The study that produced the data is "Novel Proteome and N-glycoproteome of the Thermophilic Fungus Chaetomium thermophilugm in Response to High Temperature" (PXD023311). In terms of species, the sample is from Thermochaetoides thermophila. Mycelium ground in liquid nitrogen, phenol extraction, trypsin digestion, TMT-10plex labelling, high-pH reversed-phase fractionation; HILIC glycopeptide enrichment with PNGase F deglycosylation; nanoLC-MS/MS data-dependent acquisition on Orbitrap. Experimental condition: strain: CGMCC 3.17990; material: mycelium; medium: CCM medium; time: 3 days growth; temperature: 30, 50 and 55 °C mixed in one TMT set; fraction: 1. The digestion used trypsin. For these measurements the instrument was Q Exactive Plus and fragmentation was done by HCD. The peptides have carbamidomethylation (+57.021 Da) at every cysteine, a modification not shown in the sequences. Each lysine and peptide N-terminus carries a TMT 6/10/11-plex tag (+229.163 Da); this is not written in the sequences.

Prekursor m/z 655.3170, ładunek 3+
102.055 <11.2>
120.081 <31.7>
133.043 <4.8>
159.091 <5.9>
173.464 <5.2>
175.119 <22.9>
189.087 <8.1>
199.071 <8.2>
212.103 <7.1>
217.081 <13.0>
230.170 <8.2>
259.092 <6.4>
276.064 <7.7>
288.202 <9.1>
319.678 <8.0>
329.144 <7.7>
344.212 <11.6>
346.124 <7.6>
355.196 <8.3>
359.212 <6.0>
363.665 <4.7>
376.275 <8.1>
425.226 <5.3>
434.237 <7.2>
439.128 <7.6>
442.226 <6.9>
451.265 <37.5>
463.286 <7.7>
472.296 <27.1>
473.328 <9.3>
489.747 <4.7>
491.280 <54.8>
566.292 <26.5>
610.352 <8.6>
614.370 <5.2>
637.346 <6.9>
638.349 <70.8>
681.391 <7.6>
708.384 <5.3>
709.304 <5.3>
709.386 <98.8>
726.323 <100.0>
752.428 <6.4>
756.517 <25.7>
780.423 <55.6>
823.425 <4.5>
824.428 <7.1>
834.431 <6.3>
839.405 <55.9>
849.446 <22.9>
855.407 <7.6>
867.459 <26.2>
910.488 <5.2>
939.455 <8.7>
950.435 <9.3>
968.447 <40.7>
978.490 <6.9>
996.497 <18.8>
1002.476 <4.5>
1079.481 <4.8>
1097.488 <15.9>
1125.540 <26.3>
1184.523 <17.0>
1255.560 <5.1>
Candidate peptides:
1) NFFAASEEICDYLR	near certain, 99%
Molecular formula: C85[13C]4H131N20[15N]O27S; Matched intensity: 82%; Bond coverage: 13 of 13; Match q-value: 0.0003; Neutral mass: 1962.929 Da; Order not fixed by the main ion series: none
Ions assigned:
102.055 → imm(E)
120.081 → imm(F)
133.043 → imm(C(cam))
175.119 → y1
189.087 → internal-SE-CO
199.071 → internal-SE-H2O
217.081 → internal-SE
230.170 → tag ion
259.092 → internal-EE
276.064 → internal-CD
288.202 → y2
344.212 → b1
346.124 → internal-SEE
363.665 → y5^2+
434.237 → y3-NH3
439.128 → internal-CDY
451.265 → y3
463.286 → a2
491.280 → b2
566.292 → y4
610.352 → a3
638.349 → b3
681.391 → a4
709.386 → b4
726.323 → y5
752.428 → a5
780.423 → b5
839.405 → y6
849.446 → b6-H2O
867.459 → b6
950.435 → y7-H2O
968.447 → y7
978.490 → b7-H2O
996.497 → b7
1079.481 → y8-H2O
1097.488 → y8
1125.540 → b8
1184.523 → y9
1255.560 → y10